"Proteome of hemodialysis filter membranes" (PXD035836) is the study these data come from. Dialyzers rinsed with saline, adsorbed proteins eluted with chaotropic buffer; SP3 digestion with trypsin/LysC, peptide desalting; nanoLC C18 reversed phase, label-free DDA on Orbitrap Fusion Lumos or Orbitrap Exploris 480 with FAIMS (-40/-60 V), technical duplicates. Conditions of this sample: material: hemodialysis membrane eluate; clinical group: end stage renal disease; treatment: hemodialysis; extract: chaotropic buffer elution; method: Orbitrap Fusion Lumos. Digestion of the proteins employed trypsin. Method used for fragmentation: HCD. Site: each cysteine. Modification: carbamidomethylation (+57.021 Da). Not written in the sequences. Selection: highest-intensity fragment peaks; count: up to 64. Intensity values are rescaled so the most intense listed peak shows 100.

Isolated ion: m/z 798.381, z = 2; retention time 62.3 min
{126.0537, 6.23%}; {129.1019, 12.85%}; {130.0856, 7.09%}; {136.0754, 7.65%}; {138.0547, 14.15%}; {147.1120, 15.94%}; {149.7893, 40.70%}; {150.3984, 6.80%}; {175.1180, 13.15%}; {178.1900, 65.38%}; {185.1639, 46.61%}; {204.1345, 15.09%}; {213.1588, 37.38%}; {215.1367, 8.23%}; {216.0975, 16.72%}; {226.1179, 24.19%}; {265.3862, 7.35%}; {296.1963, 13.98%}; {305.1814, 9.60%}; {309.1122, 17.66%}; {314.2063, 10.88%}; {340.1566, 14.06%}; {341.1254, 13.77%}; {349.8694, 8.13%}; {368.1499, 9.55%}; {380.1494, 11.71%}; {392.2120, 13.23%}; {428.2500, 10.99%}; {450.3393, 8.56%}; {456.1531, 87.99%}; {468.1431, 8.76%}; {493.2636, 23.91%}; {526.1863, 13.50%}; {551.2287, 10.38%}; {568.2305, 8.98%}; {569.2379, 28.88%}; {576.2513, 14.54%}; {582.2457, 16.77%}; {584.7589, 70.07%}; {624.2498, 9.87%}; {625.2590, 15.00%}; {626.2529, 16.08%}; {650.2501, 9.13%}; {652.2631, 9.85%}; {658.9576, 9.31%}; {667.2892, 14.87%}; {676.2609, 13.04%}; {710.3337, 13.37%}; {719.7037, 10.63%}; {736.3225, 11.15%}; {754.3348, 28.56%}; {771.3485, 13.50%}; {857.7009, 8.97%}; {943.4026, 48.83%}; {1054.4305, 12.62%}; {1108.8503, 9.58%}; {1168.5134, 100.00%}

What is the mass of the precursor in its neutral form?
(m/z − 1.00728) × 2 = 1594.747 Da.

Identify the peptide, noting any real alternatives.
VLTNPQGDYDTSTGK (0.99)

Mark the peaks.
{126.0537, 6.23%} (unknown); {129.1019, 12.85%} (y1-H2O); {130.0856, 7.09%} (y1-NH3); {136.0754, 7.65%} (immonium Y); {138.0547, 14.15%} (unknown); {147.1120, 15.94%} (y1); {149.7893, 40.70%} (unknown); {150.3984, 6.80%} (unknown); {175.1180, 13.15%} (unknown); {178.1900, 65.38%} (unknown); {185.1639, 46.61%} (a2); {204.1345, 15.09%} (y2); {213.1588, 37.38%} (b2); {215.1367, 8.23%} (int LT); {216.0975, 16.72%} (int TN); {226.1179, 24.19%} (int PQ); {265.3862, 7.35%} (unknown); {296.1963, 13.98%} (b3-H2O); {305.1814, 9.60%} (y3); {309.1122, 17.66%} (unknown); {314.2063, 10.88%} (b3); {340.1566, 14.06%} (unknown); {341.1254, 13.77%} (unknown); {349.8694, 8.13%} (unknown); {368.1499, 9.55%} (unknown); {380.1494, 11.71%} (unknown); {392.2120, 13.23%} (y4); {428.2500, 10.99%} (b4); {450.3393, 8.56%} (unknown); {456.1531, 87.99%} (unknown); {468.1431, 8.76%} (unknown); {493.2636, 23.91%} (y5); {526.1863, 13.50%} (unknown); {551.2287, 10.38%} (unknown); {568.2305, 8.98%} (unknown); {569.2379, 28.88%} (unknown); {576.2513, 14.54%} (y11-NH3²⁺); {582.2457, 16.77%} (unknown); {584.7589, 70.07%} (y11²⁺); {624.2498, 9.87%} (unknown); {625.2590, 15.00%} (unknown); {626.2529, 16.08%} (unknown); {650.2501, 9.13%} (unknown); {652.2631, 9.85%} (unknown); {658.9576, 9.31%} (unknown); {667.2892, 14.87%} (unknown); {676.2609, 13.04%} (int PQGDYD); {710.3337, 13.37%} (unknown); {719.7037, 10.63%} (unknown); {736.3225, 11.15%} (unknown); {754.3348, 28.56%} (y7-NH3); {771.3485, 13.50%} (y7); {857.7009, 8.97%} (unknown); {943.4026, 48.83%} (y9); {1054.4305, 12.62%} (y10-NH3); {1108.8503, 9.58%} (unknown); {1168.5134, 100.00%} (y11)